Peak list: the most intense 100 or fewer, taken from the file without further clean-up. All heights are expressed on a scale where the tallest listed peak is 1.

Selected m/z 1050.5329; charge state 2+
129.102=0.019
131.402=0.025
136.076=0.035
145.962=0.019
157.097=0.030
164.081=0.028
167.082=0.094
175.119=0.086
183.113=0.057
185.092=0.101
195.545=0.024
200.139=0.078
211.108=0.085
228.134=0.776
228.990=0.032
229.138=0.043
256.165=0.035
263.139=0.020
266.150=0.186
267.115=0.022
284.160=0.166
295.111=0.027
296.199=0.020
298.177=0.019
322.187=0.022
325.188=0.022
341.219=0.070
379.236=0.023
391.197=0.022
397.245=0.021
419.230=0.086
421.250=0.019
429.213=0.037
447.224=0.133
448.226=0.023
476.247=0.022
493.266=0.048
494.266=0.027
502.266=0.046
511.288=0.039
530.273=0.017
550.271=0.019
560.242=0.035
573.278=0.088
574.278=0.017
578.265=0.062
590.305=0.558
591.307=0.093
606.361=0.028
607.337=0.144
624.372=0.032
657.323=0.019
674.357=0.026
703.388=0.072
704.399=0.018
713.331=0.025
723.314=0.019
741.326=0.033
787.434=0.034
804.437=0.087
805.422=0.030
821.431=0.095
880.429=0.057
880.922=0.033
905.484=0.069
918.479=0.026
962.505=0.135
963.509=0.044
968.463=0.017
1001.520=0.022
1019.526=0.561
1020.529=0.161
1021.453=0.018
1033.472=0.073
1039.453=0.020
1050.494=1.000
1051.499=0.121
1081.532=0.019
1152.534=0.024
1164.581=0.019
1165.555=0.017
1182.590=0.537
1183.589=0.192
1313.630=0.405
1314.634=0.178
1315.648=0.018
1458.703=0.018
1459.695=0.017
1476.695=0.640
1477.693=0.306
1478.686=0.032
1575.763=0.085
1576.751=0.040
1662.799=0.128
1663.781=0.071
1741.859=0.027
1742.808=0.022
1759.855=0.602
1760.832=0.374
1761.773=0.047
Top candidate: LNIPSVYMYGGTTLPGNFR (prob. 99%)
Molecular formula: C96H146N24O27S | Theoretical neutral mass: 2099.0510 Da | Bond coverage: 15 of 18 | Residues the ladder does not order: L1-N2, P15-N17
Assigned peaks:
ion	m/z
b2	228.134
y13	1476.695
y16	1759.855
y10	1019.526
y5	590.305
y11	1182.590
y12	1313.630
y13+i	1477.693
y11+i	1183.589
internal PSV-H2O	266.150
y12+i	1314.634
internal PSV	284.160
y10+i	1020.529
y9	962.505
internal PSVY	447.224
y15	1662.799
internal PS	185.092
internal PS-H2O	167.082
y5+i	591.307
y5-NH3	573.278
y7	804.437
y1	175.119
y14	1575.763
b2-NH3	211.108
a2	200.139
y6	703.388
b3	341.219
y8	905.484
internal PSVYM	578.265
y16^2	880.429
y9+i	963.509
b2+i	229.138
imm(Y)	136.076
b7	787.434
internal PSVYMY	741.326
y13+2i	1478.686
b6	624.372
internal PS-CO	157.097
b6-H2O	606.361
internal YM	295.111
b8	918.479
internal PSVY+i	448.226
y2	322.187
y10-H2O	1001.520
internal YM-CO	267.115
y16-NH3	1742.808
internal NIP	325.188
internal IPSV	397.245
internal VY	263.139
y11-H2O	1164.581
y12^2	657.323
internal IPS	298.177
b9	1081.532
y12+2i	1315.648
y11-NH3	1165.555
y5-NH3+i	574.278

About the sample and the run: Sample conditions: organism: Metallosphaera javensis; material: whole cells; treatment: none (host monoculture). The protein sample was treated with trypsin for digestion. Tandem mass spectra were obtained on Orbitrap Exploris 480 by means of HCD fragmentation.